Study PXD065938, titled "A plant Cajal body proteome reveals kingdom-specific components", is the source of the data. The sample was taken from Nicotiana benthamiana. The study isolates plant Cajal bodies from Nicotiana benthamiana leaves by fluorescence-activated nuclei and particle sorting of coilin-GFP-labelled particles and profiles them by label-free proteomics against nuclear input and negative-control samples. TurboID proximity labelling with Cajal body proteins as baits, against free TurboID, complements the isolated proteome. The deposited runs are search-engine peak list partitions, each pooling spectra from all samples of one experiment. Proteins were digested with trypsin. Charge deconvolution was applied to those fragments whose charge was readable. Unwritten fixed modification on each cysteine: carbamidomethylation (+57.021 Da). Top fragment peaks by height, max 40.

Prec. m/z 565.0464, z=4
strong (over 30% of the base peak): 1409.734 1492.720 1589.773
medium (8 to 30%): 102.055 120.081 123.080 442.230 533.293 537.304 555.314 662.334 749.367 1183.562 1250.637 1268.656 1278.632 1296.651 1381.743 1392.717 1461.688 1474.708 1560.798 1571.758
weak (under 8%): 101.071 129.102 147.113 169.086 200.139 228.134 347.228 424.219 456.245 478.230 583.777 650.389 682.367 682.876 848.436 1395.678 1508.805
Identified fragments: y1 +K at 147.113; y3 +SI at 347.228; y5 +GE at 533.293; y6 +E at 662.334; y7 +S at 749.367; y8 +V at 848.436; y13 at 1395.678; y14 +P at 1492.720; y15 +P at 1589.773; b2 +QV at 228.134; b4 +VD at 442.230; b5 +I at 555.314; b11 at 1183.562; b12 +L at 1296.651; b13 +L at 1409.734; b14 +V at 1508.805; y1-H2O at 129.102; y14-H2O at 1474.708; y15-H2O at 1571.758; b4-H2O at 424.219; b5-H2O at 537.304; b6-H2O at 650.389; b12-H2O at 1278.632; b13-NH3 at 1392.717; a1 at 101.071; a2 at 200.139; a12 at 1268.656; a13 at 1381.743; imm E at 102.055
Interpretation: QVVDIIPPGPELLVSEGESIK plus a calcium ion in place of two protons (+37.947 Da), site not determined
Confidence in the match: 90%
Protein: Cytochrome f (petA, Q3C1I8) | Position in protein: 237-257 | Measured neutral mass: 2256.156 Da